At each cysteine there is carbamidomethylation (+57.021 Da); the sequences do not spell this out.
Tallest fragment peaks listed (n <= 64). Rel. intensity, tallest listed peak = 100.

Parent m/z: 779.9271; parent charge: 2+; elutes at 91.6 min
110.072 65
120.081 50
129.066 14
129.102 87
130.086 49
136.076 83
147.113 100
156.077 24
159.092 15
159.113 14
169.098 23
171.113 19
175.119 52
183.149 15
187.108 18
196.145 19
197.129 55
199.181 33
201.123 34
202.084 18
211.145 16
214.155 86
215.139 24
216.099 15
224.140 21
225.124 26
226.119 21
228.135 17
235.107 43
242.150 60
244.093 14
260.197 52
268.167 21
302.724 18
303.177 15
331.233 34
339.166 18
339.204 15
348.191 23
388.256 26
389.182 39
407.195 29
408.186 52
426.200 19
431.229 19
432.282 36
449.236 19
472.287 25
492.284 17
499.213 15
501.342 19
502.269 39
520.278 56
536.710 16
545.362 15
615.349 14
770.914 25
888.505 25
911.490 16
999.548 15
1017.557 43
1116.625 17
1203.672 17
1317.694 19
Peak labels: y1-H2O 129.102; y1-NH3 130.086; y1 147.113; a2 214.155; b2-H2O 224.140; b2-NH3 225.124; b2 242.150; y2 260.197; b3-NH3 339.166; y3 388.256; b4-NH3 426.200; y4 501.342; p-H2O²⁺ 770.914; y9-H2O 999.548; y9 1017.557; y10 1116.625; y12 1317.694
Potential peptides:
- QLNSVETTNALQLK | confident, 99%
Modifications: none
Elemental formula: C66H115N19O24
Error: +2.2 ppm
Bond coverage: 7 of 13
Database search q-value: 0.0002
From protein: Transposase (CELE_H10E21.1, C7IVR7)
Residues: 144-157
Measured neutral mass: 1557.840 Da
Stretches of unproven order: Q1-L2, N3-S4, E6-A10

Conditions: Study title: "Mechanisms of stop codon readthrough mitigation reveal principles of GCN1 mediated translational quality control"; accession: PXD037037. The study covers Caenorhabditis elegans and Homo sapiens. Protease used: trypsin. Instrument: Q Exactive HF, HCD.